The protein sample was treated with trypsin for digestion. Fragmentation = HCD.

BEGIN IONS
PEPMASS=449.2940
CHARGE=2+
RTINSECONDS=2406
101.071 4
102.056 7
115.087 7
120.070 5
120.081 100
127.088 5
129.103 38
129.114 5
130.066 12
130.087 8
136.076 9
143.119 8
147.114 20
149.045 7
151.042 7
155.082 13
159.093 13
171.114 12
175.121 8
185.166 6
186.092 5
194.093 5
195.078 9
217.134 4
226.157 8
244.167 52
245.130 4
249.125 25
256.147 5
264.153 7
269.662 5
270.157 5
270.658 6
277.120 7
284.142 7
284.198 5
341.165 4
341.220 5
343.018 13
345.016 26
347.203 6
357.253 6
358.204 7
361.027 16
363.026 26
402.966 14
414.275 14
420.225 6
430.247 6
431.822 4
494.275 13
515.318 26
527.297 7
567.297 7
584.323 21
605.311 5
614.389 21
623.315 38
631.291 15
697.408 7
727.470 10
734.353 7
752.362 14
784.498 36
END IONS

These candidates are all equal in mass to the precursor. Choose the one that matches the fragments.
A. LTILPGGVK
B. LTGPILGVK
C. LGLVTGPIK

C = LGLVTGPIK. Looking at matched b and y ions, we get 2 for A, 2 for B and 9 for C.

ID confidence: 95%
Matched peaks: 129.103: y1-H2O, 130.087: y1-NH3, 143.119: a2, 147.114: y1, 171.114: b2, 284.198: b3, 357.253: y3, 414.275: y4, 515.318: y5, 614.389: y6, 727.470: y7, 784.498: y8